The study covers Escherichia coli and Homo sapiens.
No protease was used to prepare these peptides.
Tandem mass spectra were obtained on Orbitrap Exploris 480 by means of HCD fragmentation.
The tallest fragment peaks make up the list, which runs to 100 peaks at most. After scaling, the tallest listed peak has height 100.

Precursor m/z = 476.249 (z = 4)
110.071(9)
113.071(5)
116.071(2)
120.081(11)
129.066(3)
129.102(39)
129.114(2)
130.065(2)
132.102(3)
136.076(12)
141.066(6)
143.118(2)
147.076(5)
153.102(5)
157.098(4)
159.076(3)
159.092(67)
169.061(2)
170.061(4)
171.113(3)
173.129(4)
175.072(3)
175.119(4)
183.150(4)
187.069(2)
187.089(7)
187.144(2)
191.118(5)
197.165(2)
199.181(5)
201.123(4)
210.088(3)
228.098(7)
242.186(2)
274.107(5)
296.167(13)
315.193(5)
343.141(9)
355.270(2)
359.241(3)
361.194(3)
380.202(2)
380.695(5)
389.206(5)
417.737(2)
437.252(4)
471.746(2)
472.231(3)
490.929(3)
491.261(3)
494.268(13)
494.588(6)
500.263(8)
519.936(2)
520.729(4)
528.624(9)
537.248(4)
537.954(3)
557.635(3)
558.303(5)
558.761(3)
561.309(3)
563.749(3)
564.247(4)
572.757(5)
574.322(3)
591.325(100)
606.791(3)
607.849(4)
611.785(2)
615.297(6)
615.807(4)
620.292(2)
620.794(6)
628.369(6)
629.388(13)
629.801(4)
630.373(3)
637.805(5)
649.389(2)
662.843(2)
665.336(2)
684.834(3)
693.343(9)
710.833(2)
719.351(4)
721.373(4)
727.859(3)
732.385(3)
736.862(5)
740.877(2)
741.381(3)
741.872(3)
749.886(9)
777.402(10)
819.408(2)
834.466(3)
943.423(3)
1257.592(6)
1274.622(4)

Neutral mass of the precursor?
From (m/z − 1.00728) × 4 we get 1900.967 Da.

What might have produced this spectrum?
GVNHEKYDNSLKIISNA
Confidence: confident

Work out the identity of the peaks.
110.07 -> Imm-H; 129.10 -> a(2); 136.08 -> Imm-Y; 157.10 -> b(2); 187.07 -> y(2)-NH3; 274.11 -> y(3)-NH3; 355.27 -> int. LKI; 471.75 -> prec-H2O^4; 500.26 -> b(13)^3; 520.73 -> b(9)-NH3^2; 537.25 -> b(5); 537.95 -> b(14)^3; 563.75 -> b(10)-H2O^2; 564.25 -> b(10)-NH3^2; 572.76 -> b(10)^2; 620.29 -> b(11)-H2O^2; 620.79 -> b(11)-NH3^2; 628.37 -> y(6)-NH3; 665.34 -> b(6); 684.83 -> b(12)-NH3^2; 693.34 -> b(12)^2; 740.88 -> b(13)-H2O^2; 741.38 -> b(13)-NH3^2; 749.89 -> b(13)^2; 943.42 -> b(8); 1257.59 -> b(11)

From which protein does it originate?
Glyceraldehyde-3-phosphate dehydrogenase (GAPDH, P04406, Homo sapiens), residues 134 to 150.